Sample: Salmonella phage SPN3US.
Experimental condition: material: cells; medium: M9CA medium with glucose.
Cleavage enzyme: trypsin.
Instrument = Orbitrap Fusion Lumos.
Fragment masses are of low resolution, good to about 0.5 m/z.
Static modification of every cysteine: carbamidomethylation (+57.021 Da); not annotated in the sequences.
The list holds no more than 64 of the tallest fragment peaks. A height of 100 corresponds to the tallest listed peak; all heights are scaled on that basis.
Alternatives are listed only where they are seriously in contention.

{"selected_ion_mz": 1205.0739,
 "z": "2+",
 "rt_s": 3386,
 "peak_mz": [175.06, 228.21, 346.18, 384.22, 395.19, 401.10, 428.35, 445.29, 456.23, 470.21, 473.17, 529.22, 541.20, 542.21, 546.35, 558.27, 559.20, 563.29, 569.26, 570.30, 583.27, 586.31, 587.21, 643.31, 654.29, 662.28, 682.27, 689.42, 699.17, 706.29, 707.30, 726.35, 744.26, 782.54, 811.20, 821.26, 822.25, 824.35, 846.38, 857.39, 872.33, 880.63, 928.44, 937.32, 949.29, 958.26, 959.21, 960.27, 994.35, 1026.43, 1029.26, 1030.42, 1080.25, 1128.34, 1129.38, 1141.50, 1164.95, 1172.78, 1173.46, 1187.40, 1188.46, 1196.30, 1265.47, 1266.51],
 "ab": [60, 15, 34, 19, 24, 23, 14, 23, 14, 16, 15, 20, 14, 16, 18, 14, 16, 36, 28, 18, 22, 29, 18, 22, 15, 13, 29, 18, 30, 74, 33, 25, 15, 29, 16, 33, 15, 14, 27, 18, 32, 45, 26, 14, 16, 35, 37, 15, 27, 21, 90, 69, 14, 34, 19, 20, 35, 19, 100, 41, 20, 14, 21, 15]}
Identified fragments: 175.06 (y1), 346.18 (y3), 445.29 (y4), 456.23 (b5-NH3), 473.17 (b5), 529.22 (y5-NH3), 546.35 (y5), 558.27 (a6), 569.26 (b6-NH3), 586.31 (b6), 682.27 (b7-NH3), 699.17 (b7), 706.29 (y6), 707.30 (y6 iso1), 782.54 (y14++), 821.26 (y7), 822.25 (y7 iso1), 846.38 (b8), 958.26 (y8), 959.21 (b9), 960.27 (b9 iso1), 1029.26 (y9), 1030.42 (y9 iso1), 1128.34 (y10), 1129.38 (y10 iso1), 1196.30 (p-H2O++), 1265.47 (y11), 1266.51 (y11 iso1)
Suggested sequence: VGSDNLLM[Oxidation]INAHVAHDCTVGNR
ID confidence: 0.99
Other contenders: none
Mods: oxidation on M8; Mass error: +0.3 ppm; Intensity explained: 51%; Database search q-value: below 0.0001; Observed mass: 2408.133 Da